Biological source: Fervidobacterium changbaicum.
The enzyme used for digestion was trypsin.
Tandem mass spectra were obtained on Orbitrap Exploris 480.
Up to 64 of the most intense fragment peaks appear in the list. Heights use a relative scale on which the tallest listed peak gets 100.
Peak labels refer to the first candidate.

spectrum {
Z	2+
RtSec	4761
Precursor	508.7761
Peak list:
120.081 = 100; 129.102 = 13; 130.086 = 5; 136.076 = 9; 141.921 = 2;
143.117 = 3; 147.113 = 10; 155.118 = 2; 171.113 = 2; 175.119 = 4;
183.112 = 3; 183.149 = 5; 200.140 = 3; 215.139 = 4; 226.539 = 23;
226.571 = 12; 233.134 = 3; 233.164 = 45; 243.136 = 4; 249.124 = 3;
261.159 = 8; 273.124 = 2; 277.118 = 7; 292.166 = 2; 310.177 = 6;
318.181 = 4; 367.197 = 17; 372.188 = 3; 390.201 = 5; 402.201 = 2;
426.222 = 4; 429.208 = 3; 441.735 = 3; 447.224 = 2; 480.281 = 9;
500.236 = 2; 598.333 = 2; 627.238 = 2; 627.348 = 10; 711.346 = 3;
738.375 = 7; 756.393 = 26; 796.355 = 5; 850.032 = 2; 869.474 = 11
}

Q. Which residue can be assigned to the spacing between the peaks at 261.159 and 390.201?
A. The difference is 129.042, which corresponds to glutamate (E), residue mass 129.043.

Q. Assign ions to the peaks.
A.
* 120.081 = immonium F
* 129.102 = y_1-18
* 130.086 = y_1-17
* 136.076 = immonium Y
* 143.117 = internal-IG-28
* 147.113 = y_1
* 171.113 = internal-IG
* 233.164 = a_2
* 249.124 = internal-EF-28
* 261.159 = b_2
* 277.118 = internal-EF
* 292.166 = y_2-18
* 310.177 = y_2
* 318.181 = internal-FIG
* 367.197 = y_3
* 372.188 = b_3-18
* 390.201 = b_3
* 447.224 = internal-EFIG
* 480.281 = y_4
* 627.348 = y_5
* 738.375 = y_6-18
* 756.393 = y_6
* 869.474 = y_7

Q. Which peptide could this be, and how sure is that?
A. FLEFIGYK
Conf.: firm, 99%
Runners-up: n/a